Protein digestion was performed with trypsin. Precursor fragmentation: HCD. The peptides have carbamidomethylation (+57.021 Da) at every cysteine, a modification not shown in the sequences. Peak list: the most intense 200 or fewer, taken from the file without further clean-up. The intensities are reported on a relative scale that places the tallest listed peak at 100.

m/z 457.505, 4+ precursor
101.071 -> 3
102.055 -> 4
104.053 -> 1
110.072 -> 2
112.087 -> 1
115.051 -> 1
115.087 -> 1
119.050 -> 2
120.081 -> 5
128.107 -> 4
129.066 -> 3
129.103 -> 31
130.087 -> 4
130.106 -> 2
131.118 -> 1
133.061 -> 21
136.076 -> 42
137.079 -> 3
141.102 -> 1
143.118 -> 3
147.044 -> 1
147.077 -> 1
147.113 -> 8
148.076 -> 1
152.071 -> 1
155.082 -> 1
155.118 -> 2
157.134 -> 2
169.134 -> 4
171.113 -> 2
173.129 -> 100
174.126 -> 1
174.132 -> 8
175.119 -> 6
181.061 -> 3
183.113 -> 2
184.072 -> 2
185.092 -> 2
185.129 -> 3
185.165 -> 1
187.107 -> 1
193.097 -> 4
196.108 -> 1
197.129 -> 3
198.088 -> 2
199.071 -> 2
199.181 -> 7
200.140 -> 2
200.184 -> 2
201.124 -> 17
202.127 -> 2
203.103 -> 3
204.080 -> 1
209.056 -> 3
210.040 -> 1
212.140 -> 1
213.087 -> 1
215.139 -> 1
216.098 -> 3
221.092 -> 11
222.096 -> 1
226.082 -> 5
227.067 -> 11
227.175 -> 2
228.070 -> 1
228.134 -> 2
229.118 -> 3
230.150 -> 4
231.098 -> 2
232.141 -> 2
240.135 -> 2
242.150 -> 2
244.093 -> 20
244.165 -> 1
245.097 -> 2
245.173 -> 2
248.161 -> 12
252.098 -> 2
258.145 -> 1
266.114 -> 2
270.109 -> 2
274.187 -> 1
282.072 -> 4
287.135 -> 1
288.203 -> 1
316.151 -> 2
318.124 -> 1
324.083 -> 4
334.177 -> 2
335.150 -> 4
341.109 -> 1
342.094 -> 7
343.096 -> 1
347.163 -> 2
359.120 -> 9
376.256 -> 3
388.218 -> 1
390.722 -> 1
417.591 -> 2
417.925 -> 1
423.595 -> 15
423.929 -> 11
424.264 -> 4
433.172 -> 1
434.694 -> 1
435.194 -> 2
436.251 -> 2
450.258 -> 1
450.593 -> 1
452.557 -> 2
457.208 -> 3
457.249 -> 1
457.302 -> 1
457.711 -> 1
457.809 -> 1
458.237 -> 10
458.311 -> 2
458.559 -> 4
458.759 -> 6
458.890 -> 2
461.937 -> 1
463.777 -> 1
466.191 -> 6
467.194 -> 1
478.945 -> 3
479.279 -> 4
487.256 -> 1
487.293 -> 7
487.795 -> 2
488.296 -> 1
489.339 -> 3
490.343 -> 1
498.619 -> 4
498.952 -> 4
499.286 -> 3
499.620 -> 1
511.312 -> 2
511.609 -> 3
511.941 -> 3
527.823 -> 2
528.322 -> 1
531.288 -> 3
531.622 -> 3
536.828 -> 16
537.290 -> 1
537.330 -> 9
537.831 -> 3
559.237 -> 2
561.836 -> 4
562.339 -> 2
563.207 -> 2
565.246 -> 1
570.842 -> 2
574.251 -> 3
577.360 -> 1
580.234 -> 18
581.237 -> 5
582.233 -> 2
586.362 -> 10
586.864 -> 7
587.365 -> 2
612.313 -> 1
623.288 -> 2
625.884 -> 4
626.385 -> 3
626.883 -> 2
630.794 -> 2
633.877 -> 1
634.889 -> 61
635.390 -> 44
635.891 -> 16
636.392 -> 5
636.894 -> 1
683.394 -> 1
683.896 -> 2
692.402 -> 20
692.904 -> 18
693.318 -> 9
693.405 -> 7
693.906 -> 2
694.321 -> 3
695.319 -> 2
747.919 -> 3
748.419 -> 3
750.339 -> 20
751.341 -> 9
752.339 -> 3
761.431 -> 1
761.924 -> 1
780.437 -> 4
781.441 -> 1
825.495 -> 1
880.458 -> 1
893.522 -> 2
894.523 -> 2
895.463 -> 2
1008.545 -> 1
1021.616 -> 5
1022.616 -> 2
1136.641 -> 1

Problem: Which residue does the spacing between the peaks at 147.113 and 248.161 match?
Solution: The interval measures 101.048 and matches threonine (T), residue mass 101.048.

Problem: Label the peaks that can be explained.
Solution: 147.113 y1 +K, 248.161 y2 +T, 376.256 y3 +K, 489.339 y4 +I, 245.173 y4++, 487.293 y8++, 536.828 y9++ +V, 586.362 y10++ +V, 634.889 y11++ +P, 423.595 y11+++, 692.402 y12++ +D, 461.937 y12+++, 201.124 b2 +SL, 316.151 b3 +D, 559.237 b5 +QD, 129.103 y1-H2O, 130.087 y1-NH3, 230.150 y2-H2O, 527.823 y9-H2O++, 577.360 y10-H2O++, 625.884 y11-H2O++, 683.394 y12-H2O++, 747.919 y13-NH3++, 183.113 b2-H2O, 173.129 a2, 169.134 int PV-CO, 185.092 int DP-CO, 197.129 int PV, 213.087 int DP, 216.098 int DQ-CO, 229.118 int LD, 244.093 int DQ, 359.120 int DQD, 499.286 int QEIK, 101.071 immonium Q, 102.055 immonium E, 112.087 immonium R-NH3, 130.106 y1-H2O isotope, 174.132 a2 isotope, 202.127 b2 isotope, 245.097 int DQ isotope, 423.929 y11+++ isotope, 424.264 y11+++ 2nd isotope, 487.795 y8++ isotope, 488.296 y8++ 2nd isotope, 490.343 y4 isotope, 528.322 y9-H2O++ isotope, 537.330 y9++ isotope, 537.831 y9++ 2nd isotope, 586.864 y10++ isotope, 587.365 y10++ 2nd isotope, 626.385 y11-H2O++ isotope, 626.883 y11-H2O++ 2nd isotope, 635.390 y11++ isotope, 635.891 y11++ 2nd isotope, 636.392 y11++ 3rd isotope, 683.896 y12-H2O++ isotope, 692.904 y12++ isotope, 693.405 y12++ 2nd isotope, 693.906 y12++ 3rd isotope, 748.419 y13-NH3++ isotope

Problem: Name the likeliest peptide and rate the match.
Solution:
#1 SLDQDPVVRAQEIKTK [0.99]

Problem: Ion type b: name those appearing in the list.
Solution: b2, b3 and b5.